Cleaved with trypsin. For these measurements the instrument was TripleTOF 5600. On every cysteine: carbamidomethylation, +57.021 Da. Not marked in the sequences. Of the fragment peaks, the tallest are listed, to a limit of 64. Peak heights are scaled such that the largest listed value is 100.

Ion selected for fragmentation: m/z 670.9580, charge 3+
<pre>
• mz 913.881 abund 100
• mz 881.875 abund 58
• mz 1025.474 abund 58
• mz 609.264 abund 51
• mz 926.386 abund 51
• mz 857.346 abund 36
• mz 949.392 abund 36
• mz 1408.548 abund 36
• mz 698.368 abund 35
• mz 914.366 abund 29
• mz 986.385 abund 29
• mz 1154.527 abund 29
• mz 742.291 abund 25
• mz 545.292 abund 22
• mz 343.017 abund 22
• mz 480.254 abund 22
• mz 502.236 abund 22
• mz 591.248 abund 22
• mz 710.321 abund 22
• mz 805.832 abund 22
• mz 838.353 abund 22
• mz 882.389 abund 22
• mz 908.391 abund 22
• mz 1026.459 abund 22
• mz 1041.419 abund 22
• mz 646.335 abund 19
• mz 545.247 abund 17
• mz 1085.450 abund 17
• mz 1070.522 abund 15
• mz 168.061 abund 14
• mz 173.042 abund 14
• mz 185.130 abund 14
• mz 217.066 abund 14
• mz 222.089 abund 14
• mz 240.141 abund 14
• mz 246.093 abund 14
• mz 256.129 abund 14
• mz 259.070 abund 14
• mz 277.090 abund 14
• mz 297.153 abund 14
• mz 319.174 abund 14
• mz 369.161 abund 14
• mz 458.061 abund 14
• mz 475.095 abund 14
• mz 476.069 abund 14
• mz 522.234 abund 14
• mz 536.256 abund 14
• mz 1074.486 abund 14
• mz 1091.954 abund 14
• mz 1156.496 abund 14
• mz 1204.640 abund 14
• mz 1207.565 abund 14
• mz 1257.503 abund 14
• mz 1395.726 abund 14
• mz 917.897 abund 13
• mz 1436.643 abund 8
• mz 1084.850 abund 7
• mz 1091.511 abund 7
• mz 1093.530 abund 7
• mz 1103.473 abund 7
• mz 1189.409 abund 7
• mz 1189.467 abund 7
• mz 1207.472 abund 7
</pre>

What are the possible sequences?
IASEMAHDAVEM[Oxidation]TSAEM[Oxidation]R - 99%

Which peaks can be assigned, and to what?
185.130 is b2, 522.234 is y4, 591.248 is y5-H2O, 609.264 is y5, 710.321 is y6, 805.832 is y14++, 857.346 is y7, 881.875 is y16-CH4SO++, 908.391 is b9-H2O, 913.881 is y16++, 926.386 is b9, 949.392 is y17++, 986.385 is y8, 1025.474 is b10, 1085.450 is y9, 1154.527 is b11, 1156.496 is y10

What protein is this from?
A-kinase anchoring protein 4 (AKAP4, A0A286ZWH7), residues 276 to 293.

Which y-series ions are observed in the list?
y4, y5, y6, y7, y8, y9, y10, y14, y16 and y17.

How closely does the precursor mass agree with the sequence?
Theoretical m/z 670.9570; mass error +1.4 ppm.